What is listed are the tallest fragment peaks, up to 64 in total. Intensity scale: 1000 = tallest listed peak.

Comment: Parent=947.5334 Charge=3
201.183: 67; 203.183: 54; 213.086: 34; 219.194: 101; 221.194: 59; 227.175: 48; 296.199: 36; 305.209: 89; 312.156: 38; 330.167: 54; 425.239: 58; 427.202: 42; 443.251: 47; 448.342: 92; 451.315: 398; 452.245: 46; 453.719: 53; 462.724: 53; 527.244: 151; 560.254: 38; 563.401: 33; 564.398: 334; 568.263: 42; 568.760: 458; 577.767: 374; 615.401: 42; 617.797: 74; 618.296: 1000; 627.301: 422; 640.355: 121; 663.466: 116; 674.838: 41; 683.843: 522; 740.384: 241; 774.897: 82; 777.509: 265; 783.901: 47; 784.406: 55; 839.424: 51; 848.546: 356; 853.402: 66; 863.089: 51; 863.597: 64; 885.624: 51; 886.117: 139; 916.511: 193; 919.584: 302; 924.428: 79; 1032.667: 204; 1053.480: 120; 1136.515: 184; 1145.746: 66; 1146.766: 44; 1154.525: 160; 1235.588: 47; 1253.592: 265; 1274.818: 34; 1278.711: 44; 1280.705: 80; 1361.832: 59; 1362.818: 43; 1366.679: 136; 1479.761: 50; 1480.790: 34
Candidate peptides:
- [iTRAQ8plex]-M[Oxidation]AENSAETVLLSEILAANVIK[iTRAQ8plex]: very high
Monoisotopic mass: 2839.5826 Da | Mass error: -1.5 ppm | Backbone bonds with an ion: 16 of 20 | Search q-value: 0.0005 | Organism: Phaeodactylum tricornutum | Observed mass: 2839.578 Da | Residues whose order the peaks leave open: A2-S5, S12-E13
Marked peaks: 451.315 y1, 564.398 y2, 663.466 y3, 777.509 y4, 848.546 y5, 919.584 y6, 1032.667 y7, 1145.746 y8, 1361.832 y10, 452.245 b1, 853.402 b5, 924.428 b6, 1053.480 b7, 1154.525 b8, 1253.592 b9, 1366.679 b10, 1479.761 b11, 1136.515 b8-H2O, 1235.588 b9-H2O, 312.156 int(ETV-H2O), 330.167 int(ETV), 443.251 int(ETVL), 305.209 cleaved tag

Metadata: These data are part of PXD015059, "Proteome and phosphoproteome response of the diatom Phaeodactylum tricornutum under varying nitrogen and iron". Sampled organism(s): Phaeodactylum tricornutum. Protease: trypsin. The experiment used LTQ Orbitrap Velos as its mass spectrometer.